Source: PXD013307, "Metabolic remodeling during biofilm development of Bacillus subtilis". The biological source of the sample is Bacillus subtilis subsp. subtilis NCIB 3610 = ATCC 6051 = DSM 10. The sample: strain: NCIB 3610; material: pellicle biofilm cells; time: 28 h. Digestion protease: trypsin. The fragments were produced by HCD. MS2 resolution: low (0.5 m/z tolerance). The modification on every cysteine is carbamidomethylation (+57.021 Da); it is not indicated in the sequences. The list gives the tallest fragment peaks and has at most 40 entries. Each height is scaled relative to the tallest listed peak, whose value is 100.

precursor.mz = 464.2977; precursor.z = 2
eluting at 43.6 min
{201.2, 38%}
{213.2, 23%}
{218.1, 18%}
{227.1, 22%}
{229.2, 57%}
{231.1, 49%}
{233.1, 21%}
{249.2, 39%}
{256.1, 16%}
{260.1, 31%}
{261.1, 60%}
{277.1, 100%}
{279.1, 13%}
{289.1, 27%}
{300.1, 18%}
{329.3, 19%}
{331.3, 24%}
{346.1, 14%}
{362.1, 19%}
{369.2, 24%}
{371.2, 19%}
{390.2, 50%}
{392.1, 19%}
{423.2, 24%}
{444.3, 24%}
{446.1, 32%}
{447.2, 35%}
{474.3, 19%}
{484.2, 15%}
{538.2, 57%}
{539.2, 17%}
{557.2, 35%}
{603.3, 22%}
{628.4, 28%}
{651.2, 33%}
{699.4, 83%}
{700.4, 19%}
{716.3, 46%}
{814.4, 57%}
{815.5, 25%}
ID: LDAALLLAK [secure]
Monoisotopic mass: 926.5801 Da
Error: +0.8 ppm
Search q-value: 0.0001
Precursor neutral mass: 926.581 Da
Order not fixed by the main ion series: A8-K9
Explained peaks:
201.2 → a2
218.1 → y2
229.2 → b2
279.1 → y5++
300.1 → b3
331.3 → y3
371.2 → b4
444.3 → y4
484.2 → b5
557.2 → y5
628.4 → y6
699.4 → y7
700.4 → y7 isotope
814.4 → y8
815.5 → y8 isotope